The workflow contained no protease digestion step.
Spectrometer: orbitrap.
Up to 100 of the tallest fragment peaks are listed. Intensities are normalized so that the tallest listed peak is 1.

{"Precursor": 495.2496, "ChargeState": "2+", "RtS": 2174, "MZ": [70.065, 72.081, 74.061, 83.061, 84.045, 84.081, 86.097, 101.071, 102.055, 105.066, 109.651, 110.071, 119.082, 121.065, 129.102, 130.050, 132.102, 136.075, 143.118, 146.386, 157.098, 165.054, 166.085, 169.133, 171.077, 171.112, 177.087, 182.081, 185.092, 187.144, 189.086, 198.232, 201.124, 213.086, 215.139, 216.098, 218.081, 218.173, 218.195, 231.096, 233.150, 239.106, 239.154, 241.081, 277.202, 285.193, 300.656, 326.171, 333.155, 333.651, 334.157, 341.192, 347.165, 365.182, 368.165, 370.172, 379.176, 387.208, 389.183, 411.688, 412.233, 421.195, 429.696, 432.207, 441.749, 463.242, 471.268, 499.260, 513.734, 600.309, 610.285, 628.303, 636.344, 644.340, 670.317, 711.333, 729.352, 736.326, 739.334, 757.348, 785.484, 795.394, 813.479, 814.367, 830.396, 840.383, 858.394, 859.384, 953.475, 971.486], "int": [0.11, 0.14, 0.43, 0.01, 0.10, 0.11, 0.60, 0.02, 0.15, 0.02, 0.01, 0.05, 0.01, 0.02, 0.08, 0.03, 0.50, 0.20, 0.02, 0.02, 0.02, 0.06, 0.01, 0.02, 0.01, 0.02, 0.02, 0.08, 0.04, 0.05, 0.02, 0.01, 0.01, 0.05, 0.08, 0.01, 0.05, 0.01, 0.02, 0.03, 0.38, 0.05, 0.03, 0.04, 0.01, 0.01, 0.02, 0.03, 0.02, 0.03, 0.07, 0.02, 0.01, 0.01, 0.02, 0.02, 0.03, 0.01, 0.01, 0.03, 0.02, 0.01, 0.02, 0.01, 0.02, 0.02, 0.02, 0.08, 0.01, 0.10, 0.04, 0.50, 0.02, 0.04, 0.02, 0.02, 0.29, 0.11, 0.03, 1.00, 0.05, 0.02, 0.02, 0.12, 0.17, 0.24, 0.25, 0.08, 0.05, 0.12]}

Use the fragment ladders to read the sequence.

The precursor at m/z 495.2496 with charge 2+ has a neutral mass of 988.485 Da.

Beginning at a proton (1.007), read the b ions from the N-terminus:
b2 185.092: +184.085 = possibly P + S
b3 341.192: +156.100 = R
b4 412.233: +71.041 = A
b5 499.260: +87.027 = S
b6 628.303: +129.043 = E
b7 757.348: +129.045 = E
b8 858.394: +101.046 = T
Spacing between the final b ion and MH+ minus water: 113.09 = L/I

Sequence with mass gaps: <gap 184.085>RASEETL. L stands for leucine or isoleucine, which have the same mass.

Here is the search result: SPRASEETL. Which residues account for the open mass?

184.085: SP, 184.085 by calculation
Peptide mass: 988.483 Da (calculated).

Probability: 0.99
Annotated peaks:
m/z 70.065: imm P
m/z 74.061: imm T
m/z 84.045: imm E-H2O
m/z 86.097: imm L/I
m/z 102.055: imm E
m/z 132.102: y1
m/z 157.098: a2
m/z 185.092: b2
m/z 213.086: int(ET-H2O)
m/z 215.139: y2-H2O
m/z 231.096: int(ET)
m/z 233.150: y2
m/z 341.192: b3
m/z 370.172: b7-H2O(2+)
m/z 379.176: b7(2+)
m/z 412.233: b4
m/z 429.696: b8(2+)
m/z 471.268: a5
m/z 499.260: b5
m/z 600.309: a6
m/z 628.303: b6
m/z 670.317: int(PRASEE)
m/z 729.352: a7
m/z 739.334: b7-H2O
m/z 757.348: b7
m/z 830.396: a8
m/z 840.383: b8-H2O
m/z 858.394: b8